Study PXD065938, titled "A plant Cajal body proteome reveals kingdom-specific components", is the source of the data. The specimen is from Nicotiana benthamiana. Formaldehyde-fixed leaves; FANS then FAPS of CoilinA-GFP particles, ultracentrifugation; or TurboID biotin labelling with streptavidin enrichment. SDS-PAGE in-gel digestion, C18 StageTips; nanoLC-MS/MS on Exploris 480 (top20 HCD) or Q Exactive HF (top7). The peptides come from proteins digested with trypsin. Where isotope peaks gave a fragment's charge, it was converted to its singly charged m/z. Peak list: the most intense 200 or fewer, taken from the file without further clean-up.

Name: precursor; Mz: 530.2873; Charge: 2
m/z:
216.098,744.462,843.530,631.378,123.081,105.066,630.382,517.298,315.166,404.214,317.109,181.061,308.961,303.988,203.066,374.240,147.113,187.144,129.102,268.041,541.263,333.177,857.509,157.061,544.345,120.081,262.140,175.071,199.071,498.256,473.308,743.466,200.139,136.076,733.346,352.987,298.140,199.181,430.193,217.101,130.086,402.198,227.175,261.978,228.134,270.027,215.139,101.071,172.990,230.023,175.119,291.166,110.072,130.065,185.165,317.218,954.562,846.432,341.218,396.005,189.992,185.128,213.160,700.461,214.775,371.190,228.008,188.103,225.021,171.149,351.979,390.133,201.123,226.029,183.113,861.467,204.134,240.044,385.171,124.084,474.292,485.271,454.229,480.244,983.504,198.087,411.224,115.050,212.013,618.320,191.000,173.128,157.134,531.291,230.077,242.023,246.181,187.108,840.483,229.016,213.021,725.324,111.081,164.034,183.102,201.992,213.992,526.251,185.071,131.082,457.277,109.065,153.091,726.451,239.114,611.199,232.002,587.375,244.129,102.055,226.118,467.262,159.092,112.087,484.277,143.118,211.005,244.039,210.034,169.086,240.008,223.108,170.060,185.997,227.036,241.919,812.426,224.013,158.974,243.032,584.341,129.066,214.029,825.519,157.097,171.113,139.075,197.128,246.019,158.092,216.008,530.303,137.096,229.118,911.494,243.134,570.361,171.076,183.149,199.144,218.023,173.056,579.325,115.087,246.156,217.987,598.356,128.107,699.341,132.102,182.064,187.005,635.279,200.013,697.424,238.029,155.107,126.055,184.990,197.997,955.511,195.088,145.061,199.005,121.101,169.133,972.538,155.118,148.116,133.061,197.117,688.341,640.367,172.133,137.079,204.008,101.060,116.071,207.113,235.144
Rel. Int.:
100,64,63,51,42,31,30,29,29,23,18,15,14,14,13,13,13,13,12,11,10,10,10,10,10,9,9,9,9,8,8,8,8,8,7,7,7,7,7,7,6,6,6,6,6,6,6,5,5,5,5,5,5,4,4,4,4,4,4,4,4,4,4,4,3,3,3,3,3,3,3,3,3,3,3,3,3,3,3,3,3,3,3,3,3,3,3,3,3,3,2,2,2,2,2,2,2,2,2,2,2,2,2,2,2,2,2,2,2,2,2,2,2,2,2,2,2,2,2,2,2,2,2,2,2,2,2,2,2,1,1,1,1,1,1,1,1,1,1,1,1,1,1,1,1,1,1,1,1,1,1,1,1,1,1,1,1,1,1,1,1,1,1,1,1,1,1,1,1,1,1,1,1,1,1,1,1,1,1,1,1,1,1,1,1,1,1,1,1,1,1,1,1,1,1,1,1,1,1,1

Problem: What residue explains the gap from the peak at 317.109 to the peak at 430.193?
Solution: gap=113.084; residue=leucine or isoleucine (L/I); residue mass=113.084

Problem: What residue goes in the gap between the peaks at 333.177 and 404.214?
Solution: Delta = 71.037; match: alanine (A) (residue mass 71.037).

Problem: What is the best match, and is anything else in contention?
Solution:
1. SDNLLIAADK, probability 99%

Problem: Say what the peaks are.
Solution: y1 147.113 | y2 262.140 | y3 333.177 | y4 404.214 | y5 517.298 | y6 630.382 | y7 743.466 | y8 857.509 | y9 972.538 | b2 203.066 | b3 317.109 | b4 430.193 | y1-H2O 129.102 | y1-NH3 130.086 | y2-H2O 244.129 | y3-H2O 315.166 | y8-NH3 840.483 | y9-NH3 955.511 | b5-NH3 526.251 | a2 175.071 | a4 402.198 | internal NLL 341.218 | internal IAAD 371.190 | y1+i 148.116